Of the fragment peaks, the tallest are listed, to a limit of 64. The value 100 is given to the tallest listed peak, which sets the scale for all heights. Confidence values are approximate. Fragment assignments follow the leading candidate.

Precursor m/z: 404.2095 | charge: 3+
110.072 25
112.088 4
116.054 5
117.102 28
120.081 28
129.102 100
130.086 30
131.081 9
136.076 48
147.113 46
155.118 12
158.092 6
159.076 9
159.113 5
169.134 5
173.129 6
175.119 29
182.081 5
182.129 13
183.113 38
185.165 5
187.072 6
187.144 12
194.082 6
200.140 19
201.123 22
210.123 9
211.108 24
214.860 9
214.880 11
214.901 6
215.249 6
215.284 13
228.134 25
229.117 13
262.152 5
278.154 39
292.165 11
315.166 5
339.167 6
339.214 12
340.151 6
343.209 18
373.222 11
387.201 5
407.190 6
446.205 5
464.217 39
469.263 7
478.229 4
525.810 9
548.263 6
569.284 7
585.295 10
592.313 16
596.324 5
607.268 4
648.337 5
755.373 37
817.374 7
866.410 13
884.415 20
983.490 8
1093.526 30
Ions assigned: 147.11 y1 | 278.15 y2 | 464.22 y4 | 592.31 y5 | 755.37 y6 | 884.42 y7 | 983.49 y8 | 228.13 b2 | 129.10 y1-H2O | 130.09 y1-NH3 | 446.21 y4-H2O | 866.41 y7-H2O | 1093.53 y9-H2O | 210.12 b2-H2O | 211.11 b2-NH3 | 200.14 a2 | 159.08 int(GE-CO) | 187.07 int(GE) | 201.12 int(VE-CO) | 229.12 int(VE) | 292.17 int(YK) | 315.17 int(KGE) | 478.23 int(EYKG) | 136.08 Imm-Y
Possible identities:
  VQVEYKGEMK: confident, 99%
Mods: none; Calculated mass: 1209.6064 Da; Error: +0.3 ppm; Share of listed intensity explained: 58%; Bond coverage: 7 of 9; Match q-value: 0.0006; Neutral mass: 1209.607 Da; Residues whose order the peaks leave open: V1-Q2, G7-E8

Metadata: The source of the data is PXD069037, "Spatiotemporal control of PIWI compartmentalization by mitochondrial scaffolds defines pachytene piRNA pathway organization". Species of origin: Mus musculus. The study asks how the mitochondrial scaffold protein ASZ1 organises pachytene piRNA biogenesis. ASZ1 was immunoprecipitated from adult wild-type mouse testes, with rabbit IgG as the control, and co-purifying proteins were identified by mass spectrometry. Sample details: material: testis; genotype: wild type; time: adult; extract: immunoprecipitate. Digestion: trypsin. Instrument | Q Exactive. The peak lists were processed by MaxQuant, which moves fragments of known charge to their 1+ m/z.